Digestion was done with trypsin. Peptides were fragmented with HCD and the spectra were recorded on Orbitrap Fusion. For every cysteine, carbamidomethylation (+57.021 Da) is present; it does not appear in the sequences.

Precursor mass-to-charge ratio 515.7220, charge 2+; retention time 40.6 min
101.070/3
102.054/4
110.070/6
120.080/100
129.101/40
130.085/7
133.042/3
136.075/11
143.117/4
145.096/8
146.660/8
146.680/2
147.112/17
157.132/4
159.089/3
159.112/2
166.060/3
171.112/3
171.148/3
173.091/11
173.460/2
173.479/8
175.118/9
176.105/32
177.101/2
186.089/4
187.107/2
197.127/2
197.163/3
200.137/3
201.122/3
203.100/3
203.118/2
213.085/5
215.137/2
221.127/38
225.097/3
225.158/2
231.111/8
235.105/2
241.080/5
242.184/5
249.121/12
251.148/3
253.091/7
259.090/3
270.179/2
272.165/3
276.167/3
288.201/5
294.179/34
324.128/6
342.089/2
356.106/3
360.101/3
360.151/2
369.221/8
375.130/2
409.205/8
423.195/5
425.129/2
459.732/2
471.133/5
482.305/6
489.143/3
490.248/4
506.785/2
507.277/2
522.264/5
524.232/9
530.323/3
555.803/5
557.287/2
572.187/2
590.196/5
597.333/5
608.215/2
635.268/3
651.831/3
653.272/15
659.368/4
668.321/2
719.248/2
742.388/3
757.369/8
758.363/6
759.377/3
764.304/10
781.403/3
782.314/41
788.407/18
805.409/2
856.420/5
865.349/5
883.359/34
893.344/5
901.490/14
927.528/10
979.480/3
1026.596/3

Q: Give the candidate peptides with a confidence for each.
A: FTEEDDFK
Reliability: 99%
Other possibilities: none in contention

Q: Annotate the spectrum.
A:
102.054: E immonium
120.080: F immonium
129.101: y1-H2O
130.085: y1-NH3
147.112: y1
221.127: a2
231.111: b2-H2O
241.080: internal EE-H2O
249.121: b2
259.090: internal EE
276.167: y2-H2O
294.179: y2
342.089: internal EDD-H2O
360.101: internal EDD
360.151: b3-H2O
409.205: y3
489.143: internal EEDD
524.232: y4
635.268: y5-H2O
653.272: y5
719.248: b6-H2O
764.304: y6-H2O
782.314: y6
865.349: y7-H2O
883.359: y7